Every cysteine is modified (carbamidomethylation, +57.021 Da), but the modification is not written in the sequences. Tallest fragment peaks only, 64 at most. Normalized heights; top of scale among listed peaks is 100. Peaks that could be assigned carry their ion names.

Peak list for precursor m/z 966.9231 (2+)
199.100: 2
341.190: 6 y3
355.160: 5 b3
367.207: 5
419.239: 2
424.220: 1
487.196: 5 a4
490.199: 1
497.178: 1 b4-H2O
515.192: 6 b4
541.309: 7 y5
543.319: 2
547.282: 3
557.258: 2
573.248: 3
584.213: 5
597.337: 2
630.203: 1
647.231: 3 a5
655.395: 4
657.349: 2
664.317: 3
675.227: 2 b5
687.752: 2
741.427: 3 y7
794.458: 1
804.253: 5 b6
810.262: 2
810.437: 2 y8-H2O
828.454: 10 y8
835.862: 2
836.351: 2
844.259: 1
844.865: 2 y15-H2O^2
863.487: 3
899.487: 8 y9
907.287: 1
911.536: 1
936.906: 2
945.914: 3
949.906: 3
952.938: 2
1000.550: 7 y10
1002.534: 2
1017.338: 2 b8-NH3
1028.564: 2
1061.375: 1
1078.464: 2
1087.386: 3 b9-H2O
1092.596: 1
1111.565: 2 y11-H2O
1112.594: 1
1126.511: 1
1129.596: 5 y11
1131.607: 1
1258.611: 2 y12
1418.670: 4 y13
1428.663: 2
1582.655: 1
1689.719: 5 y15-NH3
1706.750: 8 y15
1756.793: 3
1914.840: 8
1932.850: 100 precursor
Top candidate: [Delta:H(2)C(2)]-AEQCCEETASSISLHGK
How sure: 0.85
Modified residues: an acetaldehyde adduct on the N-terminus
Calculated monoisotopic mass: 1931.8353 Da
Precursor mass error: -1.9 ppm
Bond coverage: 11 of 16
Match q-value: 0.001
Organism: Homo sapiens

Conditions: In terms of species, the sample is from Homo sapiens. The peptides result from digestion with trypsin. Instrument = timsTOF Pro. The peak lists were processed by MaxQuant, which moves fragments of known charge to their 1+ m/z.